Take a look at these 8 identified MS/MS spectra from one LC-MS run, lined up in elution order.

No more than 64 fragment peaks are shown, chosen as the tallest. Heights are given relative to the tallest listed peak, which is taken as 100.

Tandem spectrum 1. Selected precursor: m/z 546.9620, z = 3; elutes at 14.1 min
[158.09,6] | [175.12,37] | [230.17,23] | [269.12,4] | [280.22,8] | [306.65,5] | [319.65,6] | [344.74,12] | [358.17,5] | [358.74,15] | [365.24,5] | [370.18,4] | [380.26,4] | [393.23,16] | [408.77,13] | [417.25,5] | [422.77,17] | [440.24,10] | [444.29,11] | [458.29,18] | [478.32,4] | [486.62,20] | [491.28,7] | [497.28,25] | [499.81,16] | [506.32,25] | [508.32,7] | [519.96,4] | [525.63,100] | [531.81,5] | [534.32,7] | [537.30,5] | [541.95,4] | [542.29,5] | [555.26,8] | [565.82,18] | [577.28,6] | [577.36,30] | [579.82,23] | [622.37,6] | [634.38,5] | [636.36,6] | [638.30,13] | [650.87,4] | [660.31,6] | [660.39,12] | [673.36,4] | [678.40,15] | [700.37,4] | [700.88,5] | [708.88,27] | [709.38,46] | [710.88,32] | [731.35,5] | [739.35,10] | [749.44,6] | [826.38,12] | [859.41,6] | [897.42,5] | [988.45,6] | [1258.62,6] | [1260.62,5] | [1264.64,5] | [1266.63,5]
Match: (tmt)-K(tmt)EQAM(ox)C(cam)LER - probable, 90%
Modifications: a TMT 6/10/11-plex tag on the N-terminus, a TMT 6/10/11-plex tag on K1, oxidation on M5 and carbamidomethylation on C6 | Calculated mass: 1637.8635 Da | Species: Rattus norvegicus | Measured neutral mass: 1637.864 Da | Stretches of unproven order: K1-E2, L7-E8
Explained peaks:
ion	m/z
y1	175.12
y3	417.25
y4	577.28
b2^2+	358.74
b3^2+	422.77
b4^2+	458.29
b5^2+	531.81
y1-NH3	158.09
y5-CH4SO	660.31
y6-CH4SO	731.35
y7-CH4SO	859.41
y8-CH4SO	988.45
parent-CH4SO^3+	525.63
intact tag	230.17

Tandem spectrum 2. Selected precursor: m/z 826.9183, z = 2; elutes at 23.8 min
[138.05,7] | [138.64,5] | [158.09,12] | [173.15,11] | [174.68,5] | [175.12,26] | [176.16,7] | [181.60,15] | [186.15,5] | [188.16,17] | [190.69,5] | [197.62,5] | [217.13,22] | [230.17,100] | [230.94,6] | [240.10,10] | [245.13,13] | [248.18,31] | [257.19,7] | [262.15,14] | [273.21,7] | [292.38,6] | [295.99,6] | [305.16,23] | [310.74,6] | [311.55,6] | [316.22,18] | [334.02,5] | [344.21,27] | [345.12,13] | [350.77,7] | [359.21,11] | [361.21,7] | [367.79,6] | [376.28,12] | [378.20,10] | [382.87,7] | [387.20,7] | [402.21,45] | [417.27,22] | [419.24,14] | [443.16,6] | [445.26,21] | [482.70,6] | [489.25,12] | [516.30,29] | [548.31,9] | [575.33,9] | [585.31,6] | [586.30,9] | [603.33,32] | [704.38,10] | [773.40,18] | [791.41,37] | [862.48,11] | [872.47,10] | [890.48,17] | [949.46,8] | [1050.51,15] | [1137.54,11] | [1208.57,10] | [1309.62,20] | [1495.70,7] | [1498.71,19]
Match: (tmt)-NTASTSVC(cam)PSPFR - secure, 99%
Modifications: a TMT 6/10/11-plex tag on the N-terminus and carbamidomethylation on C8 | Calculated mass: 1651.8191 Da | Species: Rattus norvegicus | Measured neutral mass: 1651.822 Da | Stretches of unproven order: P9-S10, P11-F12
Explained peaks:
ion	m/z
y1	175.12
y3	419.24
y8	949.46
y10	1137.54
y11	1208.57
y12	1309.62
b1	344.21
b2	445.26
b3	516.30
b4	603.33
b5	704.38
b6	791.41
b7	890.48
b8	1050.51
y1-NH3	158.09
y2-NH3	305.16
y3-NH3	402.21
y4-NH3	489.25
b4-NH3	586.30
b6-H2O	773.40
b7-H2O	872.47
a1	316.22
a2	417.27
a4	575.33
a7	862.48
internal PF-CO	217.13
internal PF	245.13
internal C(cam)PS	345.12
intact tag	230.17

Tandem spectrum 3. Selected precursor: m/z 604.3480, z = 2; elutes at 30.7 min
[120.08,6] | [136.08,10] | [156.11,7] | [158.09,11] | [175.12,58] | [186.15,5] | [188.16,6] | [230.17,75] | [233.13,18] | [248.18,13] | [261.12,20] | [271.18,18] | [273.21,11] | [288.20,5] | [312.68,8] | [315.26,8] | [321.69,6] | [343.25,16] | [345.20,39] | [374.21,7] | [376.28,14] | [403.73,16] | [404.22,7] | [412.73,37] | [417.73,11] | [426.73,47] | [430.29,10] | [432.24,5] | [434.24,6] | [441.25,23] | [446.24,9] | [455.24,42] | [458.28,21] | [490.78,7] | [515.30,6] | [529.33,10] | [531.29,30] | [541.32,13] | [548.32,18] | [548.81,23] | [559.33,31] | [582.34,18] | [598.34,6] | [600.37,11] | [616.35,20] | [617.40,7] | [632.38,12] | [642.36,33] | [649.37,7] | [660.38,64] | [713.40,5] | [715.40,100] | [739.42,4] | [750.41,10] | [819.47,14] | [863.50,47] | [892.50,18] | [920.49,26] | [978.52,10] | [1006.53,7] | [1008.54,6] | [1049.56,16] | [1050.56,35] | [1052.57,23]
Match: (tmt)-DLTTPYIR - secure, 99%
Modifications: a TMT 6/10/11-plex tag on the N-terminus | Calculated mass: 1206.6811 Da | Species: Rattus norvegicus | Measured neutral mass: 1206.681 Da | Stretches of unproven order: P5-Y6
Explained peaks:
ion	m/z
y1	175.12
y2	288.20
y4	548.32
y5	649.37
y6	750.41
y7	863.50
b1	345.20
b2	458.28
b3	559.33
b4	660.38
b6	920.49
y1-NH3	158.09
y2-NH3	271.18
y3-NH3	434.24
y4-NH3	531.29
b3-H2O	541.32
b4-H2O	642.36
b5-H2O	739.42
a2	430.29
a4	632.38
a6	892.50
internal PYI	374.21
immonium Y	136.08
intact tag	230.17

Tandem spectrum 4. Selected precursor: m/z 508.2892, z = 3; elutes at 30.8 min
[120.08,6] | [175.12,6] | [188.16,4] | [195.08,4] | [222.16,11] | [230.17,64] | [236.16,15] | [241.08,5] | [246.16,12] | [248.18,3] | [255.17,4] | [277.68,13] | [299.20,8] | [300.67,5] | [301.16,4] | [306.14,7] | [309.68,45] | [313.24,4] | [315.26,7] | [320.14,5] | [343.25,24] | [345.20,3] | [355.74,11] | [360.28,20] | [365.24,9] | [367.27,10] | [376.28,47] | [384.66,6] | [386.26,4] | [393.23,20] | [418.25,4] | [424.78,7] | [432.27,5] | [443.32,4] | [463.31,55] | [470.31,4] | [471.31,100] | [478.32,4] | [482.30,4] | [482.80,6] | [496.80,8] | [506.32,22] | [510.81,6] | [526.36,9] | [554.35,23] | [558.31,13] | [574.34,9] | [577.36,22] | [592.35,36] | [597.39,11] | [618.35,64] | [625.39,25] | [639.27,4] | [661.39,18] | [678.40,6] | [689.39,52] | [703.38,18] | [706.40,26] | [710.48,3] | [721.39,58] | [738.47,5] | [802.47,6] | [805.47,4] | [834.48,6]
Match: (tmt)-LQM(ox)AIEESK(tmt) - secure, 99%
Modifications: a TMT 6/10/11-plex tag on the N-terminus, oxidation on M3 and a TMT 6/10/11-plex tag on K9 | Calculated mass: 1521.8478 Da | Species: Rattus norvegicus | Measured neutral mass: 1521.846 Da | Stretches of unproven order: none
Explained peaks:
ion	m/z
y1	376.28
y2	463.31
y3	592.35
y4	721.39
y5	834.48
b1	343.25
b2	471.31
b3	618.35
b4	689.39
b5	802.47
y3-H2O	574.34
y4-H2O	703.38
b3-CH4SO	554.35
b4-CH4SO	625.39
b5-CH4SO	738.47
a1	315.26
a2	443.32
a4	661.39
intact tag	230.17

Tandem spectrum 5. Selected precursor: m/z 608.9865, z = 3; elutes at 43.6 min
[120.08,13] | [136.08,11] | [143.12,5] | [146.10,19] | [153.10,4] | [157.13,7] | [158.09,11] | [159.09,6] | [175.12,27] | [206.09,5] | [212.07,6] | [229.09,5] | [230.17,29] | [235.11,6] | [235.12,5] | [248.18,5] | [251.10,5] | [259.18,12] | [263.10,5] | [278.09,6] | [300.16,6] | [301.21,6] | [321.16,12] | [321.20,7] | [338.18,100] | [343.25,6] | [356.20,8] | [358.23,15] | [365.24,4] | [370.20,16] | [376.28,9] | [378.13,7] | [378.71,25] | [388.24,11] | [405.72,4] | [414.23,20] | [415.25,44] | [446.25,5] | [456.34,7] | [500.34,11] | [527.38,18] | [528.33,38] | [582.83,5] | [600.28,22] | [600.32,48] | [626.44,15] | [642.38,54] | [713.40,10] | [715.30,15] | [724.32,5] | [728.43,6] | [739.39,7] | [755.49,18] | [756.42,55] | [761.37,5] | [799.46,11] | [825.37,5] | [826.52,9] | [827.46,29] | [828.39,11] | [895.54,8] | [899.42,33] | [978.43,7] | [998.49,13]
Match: (tmt)-QGLNNAVALDFDYR - secure, 99%
Modifications: a TMT 6/10/11-plex tag on the N-terminus | Calculated mass: 1823.9369 Da | Species: Rattus norvegicus | Measured neutral mass: 1823.938 Da | Stretches of unproven order: F11-D12
Explained peaks:
ion	m/z
y1	175.12
y2	338.18
y4	600.28
y5	715.30
y6	828.39
y7	899.42
y8	998.49
b1	358.23
b2	415.25
b3	528.33
b4	642.38
b5	756.42
b6	827.46
y1-NH3	158.09
y2-NH3	321.16
b5-NH3	739.39
a3	500.34
a5	728.43
a6	799.46
internal NN	229.09
internal DF-CO	235.11
internal DF	263.10
internal ALD	300.16
internal DFD	378.13
immonium F	120.08
immonium Y	136.08
intact tag	230.17

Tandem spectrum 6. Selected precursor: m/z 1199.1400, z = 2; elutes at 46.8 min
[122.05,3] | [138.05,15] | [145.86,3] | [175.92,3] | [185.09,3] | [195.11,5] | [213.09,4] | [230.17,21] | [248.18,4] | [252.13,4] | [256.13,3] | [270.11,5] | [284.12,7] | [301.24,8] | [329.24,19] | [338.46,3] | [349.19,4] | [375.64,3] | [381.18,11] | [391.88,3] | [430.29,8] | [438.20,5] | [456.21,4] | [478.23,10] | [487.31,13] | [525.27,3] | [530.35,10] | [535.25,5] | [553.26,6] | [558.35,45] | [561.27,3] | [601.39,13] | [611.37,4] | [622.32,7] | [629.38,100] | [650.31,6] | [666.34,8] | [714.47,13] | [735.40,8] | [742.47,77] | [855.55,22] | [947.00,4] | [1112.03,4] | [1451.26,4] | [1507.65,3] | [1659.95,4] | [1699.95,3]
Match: (tmt)-VTGAALIPPPGETALASSGQTTE - probable, 90%
Modifications: a TMT 6/10/11-plex tag on the N-terminus | Calculated mass: 2396.2638 Da | Measured neutral mass: 2396.265 Da | Stretches of unproven order: P8-E23
Explained peaks:
ion	m/z
b1	329.24
b2	430.29
b3	487.31
b4	558.35
b5	629.38
b6	742.47
b7	855.55
b5-H2O	611.37
a1	301.24
a4	530.35
a5	601.39
a6	714.47
internal PP	195.11
internal PPG	252.13
internal PGE	284.12
internal PPPG	349.19
internal PPGE	381.18
internal PGETA	456.21
internal PPPGE	478.23
internal PPGETA	553.26
intact tag	230.17

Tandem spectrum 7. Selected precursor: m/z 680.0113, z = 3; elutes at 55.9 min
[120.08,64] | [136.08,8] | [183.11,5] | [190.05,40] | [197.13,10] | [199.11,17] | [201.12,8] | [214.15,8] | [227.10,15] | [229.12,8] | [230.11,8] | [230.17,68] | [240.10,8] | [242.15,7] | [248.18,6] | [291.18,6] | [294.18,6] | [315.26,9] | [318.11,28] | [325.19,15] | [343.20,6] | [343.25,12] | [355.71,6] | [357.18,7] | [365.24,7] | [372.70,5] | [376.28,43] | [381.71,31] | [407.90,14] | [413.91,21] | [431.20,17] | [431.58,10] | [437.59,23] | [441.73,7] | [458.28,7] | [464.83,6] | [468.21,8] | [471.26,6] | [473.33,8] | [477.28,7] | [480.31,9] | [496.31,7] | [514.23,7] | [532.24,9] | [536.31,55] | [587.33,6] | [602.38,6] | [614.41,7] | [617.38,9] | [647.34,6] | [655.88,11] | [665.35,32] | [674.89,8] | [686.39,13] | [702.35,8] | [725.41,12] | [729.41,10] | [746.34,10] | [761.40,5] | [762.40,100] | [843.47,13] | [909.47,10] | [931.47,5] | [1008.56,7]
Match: (ac)-M(ox)QLTQQLDLFPEC(cam)K(tmt) - secure, 99%
Modifications: acetylation on the N-terminus, oxidation on M1, carbamidomethylation on C13 and a TMT 6/10/11-plex tag on K14 | Calculated mass: 2037.0114 Da | Species: Rattus norvegicus | Measured neutral mass: 2037.012 Da | Stretches of unproven order: Q5-L9
Explained peaks:
ion	m/z
y1	376.28
y2	536.31
y3	665.35
y4	762.40
y4^2+	381.71
y5	909.47
b1	190.05
b2	318.11
b3	431.20
b4	532.24
y3-H2O	647.34
y4-H2O^2+	372.70
b4-H2O	514.23
internal PE-CO	199.11
internal LD-CO	201.12
internal QL-CO	214.15
internal PE	227.10
internal LD	229.12
internal TQ	230.11
internal QL	242.15
internal QLT-H2O	325.19
internal QLT	343.20
internal QLD	357.18
internal QLTQ	471.26
immonium F	120.08
intact tag	230.17

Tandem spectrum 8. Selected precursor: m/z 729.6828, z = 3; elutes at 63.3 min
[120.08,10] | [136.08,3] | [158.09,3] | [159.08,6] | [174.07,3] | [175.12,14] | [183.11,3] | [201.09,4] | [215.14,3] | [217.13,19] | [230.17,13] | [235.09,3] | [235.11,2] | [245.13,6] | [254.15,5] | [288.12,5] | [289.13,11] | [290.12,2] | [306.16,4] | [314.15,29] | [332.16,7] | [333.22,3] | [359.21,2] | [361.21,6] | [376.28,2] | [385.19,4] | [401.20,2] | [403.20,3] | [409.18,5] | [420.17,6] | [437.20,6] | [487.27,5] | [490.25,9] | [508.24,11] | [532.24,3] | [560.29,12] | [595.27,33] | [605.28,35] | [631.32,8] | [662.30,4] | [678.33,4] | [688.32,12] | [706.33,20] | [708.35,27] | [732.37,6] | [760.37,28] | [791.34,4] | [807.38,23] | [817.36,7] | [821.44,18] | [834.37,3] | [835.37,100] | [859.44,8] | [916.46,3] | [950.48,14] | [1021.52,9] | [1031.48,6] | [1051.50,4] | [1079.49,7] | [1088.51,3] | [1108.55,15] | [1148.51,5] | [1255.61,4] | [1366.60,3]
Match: (tmt)-MEDTEPFSAELLSAMMR - secure, 99%
Modifications: a TMT 6/10/11-plex tag on the N-terminus | Calculated mass: 2186.0261 Da | Species: Rattus norvegicus | Measured neutral mass: 2186.027 Da | Stretches of unproven order: none
Explained peaks:
ion	m/z
y1	175.12
y2	306.16
y3	437.20
y4	508.24
y5	595.27
y6	708.35
y7	821.44
y8	950.48
y9	1021.52
y10	1108.55
y11	1255.61
b1	361.21
b2	490.25
b3	605.28
b4	706.33
b5	835.37
b7	1079.49
b10	1366.60
y1-NH3	158.09
y2-NH3	289.13
y3-NH3	420.17
b4-H2O	688.32
b5-H2O	817.36
b8-H2O	1148.51
a1	333.22
a4	678.33
a5	807.38
a7	1051.50
internal SA	159.08
internal AE	201.09
internal PF-CO	217.13
internal FS	235.11
internal PF	245.13
internal SAE	288.12
internal SAM	290.12
internal PFS-H2O	314.15
internal PFS	332.16
internal SAEL	401.20
internal PFSA	403.20
internal PFSAE	532.24
immonium F	120.08
intact tag	230.17

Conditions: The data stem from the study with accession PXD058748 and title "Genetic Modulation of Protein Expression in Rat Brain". Species sampled: Rattus norvegicus. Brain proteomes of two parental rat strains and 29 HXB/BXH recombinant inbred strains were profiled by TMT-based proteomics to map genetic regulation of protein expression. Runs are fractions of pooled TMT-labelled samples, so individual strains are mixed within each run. The sample: material: whole brain. Proteolytic enzyme: trypsin. MS/MS on Orbitrap Fusion, fragmentation by HCD.